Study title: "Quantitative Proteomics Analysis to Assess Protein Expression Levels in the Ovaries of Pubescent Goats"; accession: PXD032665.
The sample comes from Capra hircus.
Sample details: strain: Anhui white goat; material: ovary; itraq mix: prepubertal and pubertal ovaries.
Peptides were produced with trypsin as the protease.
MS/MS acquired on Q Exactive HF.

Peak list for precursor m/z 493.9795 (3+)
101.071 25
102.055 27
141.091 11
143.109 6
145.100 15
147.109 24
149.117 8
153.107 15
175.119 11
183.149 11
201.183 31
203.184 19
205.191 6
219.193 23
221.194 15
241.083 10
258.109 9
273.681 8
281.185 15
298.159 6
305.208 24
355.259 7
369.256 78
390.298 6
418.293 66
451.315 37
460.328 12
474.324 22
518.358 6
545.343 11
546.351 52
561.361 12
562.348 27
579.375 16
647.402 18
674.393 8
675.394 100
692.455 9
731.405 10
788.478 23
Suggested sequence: (itraq8)-LQELIQK(itraq8)
Reliability: 0.99
Modifications: an iTRAQ 8-plex tag on the N-terminus and an iTRAQ 8-plex tag on K7
Elemental formula: C53[13C]14H118N16[15N]2O18
Bond coverage: 6 of 6
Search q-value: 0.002
Residues the ladder does not order: none
Interpreted peaks:
* 101.071 = Imm-Q
* 102.055 = Imm-E
* 258.109 = QE internal
* 390.298 = a1
* 418.293 = b1
* 451.315 = y1
* 518.358 = a2
* 546.351 = b2
* 561.361 = y2-H2O
* 562.348 = y2-NH3
* 579.375 = y2
* 647.402 = a3
* 675.394 = b3
* 692.455 = y3
* 788.478 = b4